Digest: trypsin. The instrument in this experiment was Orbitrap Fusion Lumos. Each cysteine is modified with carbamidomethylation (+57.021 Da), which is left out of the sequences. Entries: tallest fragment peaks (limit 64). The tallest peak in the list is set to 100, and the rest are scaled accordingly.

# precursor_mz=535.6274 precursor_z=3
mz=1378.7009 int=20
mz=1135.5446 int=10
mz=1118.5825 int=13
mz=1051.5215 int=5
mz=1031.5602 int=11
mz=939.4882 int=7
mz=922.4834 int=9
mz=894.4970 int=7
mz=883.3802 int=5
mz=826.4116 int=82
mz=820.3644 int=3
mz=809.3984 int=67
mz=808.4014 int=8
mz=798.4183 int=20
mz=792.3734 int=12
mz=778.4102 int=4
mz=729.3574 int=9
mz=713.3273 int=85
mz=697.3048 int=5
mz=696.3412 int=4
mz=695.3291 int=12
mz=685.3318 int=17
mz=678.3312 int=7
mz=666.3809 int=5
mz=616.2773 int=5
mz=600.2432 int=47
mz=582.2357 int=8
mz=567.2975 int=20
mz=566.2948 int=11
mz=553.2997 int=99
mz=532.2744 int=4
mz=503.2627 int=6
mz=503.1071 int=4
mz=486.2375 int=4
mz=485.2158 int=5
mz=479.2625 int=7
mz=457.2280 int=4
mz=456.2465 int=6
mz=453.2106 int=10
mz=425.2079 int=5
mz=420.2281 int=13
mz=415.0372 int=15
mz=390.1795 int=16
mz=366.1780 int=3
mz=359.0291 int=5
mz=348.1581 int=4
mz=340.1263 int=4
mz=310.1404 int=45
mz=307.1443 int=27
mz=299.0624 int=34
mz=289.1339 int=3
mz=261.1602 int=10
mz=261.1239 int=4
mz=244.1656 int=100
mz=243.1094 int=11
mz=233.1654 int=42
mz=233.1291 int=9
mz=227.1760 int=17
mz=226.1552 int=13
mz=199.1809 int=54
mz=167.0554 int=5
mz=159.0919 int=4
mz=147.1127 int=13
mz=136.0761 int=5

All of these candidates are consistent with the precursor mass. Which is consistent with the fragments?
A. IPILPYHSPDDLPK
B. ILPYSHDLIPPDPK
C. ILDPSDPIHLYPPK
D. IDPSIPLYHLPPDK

The answer is B.

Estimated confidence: very high
Peak annotations: 244.1656 is y2; 553.2997 is y5; 713.3273 is int. PYSHDL; 826.4116 is b7; 199.1809 is a2; 600.2432 is int. PYSHD; 310.1404 is int. PPD; 798.4183 is a7; 1378.7009 is y12; 227.1760 is b2; 147.1127 is y1; 226.1552 is y2-H2O; 1118.5825 is y10; 1031.5602 is y9; 453.2106 is int. SHDL; 808.4014 is b7-H2O; 479.2625 is int. HDLI; 939.4882 is b8; 894.4970 is y8; 456.2465 is y4; 666.3809 is y6; 136.0761 is Imm-Y; 485.2158 is int. PYSH; 340.1263 is int. SHD; 348.1581 is int. PYS; 366.1780 is int. HDL